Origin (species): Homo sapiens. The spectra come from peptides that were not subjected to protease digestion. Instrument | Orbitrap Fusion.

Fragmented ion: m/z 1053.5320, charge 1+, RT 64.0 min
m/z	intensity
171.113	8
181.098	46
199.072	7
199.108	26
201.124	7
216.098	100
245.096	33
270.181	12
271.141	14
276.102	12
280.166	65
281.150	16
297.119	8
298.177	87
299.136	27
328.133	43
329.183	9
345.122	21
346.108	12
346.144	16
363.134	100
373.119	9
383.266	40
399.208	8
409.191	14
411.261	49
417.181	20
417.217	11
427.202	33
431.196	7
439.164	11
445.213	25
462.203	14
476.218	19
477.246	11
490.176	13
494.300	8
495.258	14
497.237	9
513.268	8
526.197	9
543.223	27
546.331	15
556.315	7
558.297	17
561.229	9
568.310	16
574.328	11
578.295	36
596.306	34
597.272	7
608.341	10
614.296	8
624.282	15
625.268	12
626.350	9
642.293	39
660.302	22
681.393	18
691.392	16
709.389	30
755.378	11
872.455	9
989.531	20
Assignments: 281.150 is y2 +YV | 216.098 is b2 +SQ | 363.134 is b3 +M[Oxidation] | 561.229 is b5 +PT | 660.302 is b6 +V | 299.136 is b3-CH4SO | 497.237 is b5-CH4SO | 543.223 is b5-H2O | 596.306 is b6-CH4SO | 642.293 is b6-H2O | 709.389 is b7-CH4SO | 755.378 is b7-H2O | 872.455 is b8-CH4SO | 989.531 is precursor-CH4SO | 280.166 is PTV-H2O internal | 298.177 is PTV internal | 328.133 is M[Oxidation]PT-H2O internal | 346.144 is M[Oxidation]PT internal | 411.261 is PTVI internal | 445.213 is M[Oxidation]PTV internal | 574.328 is PTVIY internal
Best hit: SQM[Oxidation]PTVIYV
Confidence: very high, 99%
Also possible: none found
Formula: C47H76N10O15S; Calculated monoisotopic mass: 1052.5212 Da; Matched intensity: 54%; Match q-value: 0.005; Protein: Ligand-dependent nuclear receptor-interacting factor 1 (LRIF1, Q5T3J3); Protein positions: 224-232; Protein's organism: Homo sapiens